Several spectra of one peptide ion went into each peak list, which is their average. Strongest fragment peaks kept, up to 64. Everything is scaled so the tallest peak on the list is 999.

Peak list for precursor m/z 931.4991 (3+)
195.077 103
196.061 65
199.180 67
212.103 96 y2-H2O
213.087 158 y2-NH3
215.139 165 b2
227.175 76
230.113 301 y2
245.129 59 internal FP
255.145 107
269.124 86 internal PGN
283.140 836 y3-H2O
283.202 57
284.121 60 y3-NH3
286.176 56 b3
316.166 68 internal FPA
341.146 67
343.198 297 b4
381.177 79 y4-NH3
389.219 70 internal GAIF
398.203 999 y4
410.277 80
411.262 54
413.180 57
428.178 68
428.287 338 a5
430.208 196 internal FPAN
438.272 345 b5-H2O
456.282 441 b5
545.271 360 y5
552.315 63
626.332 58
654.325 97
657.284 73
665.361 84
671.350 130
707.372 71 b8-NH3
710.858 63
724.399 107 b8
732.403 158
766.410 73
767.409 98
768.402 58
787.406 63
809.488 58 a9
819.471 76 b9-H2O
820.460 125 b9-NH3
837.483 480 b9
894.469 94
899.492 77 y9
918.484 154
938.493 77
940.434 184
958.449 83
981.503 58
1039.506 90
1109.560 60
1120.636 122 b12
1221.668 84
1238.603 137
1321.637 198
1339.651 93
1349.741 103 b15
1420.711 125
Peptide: TLAGLPGNLPSVTGASQETVLGAIFPANP 90%
PTMs: none; Taxon: Escherichia coli

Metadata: The origin of the sample is Escherichia coli. Ion dissociation was performed by HCD.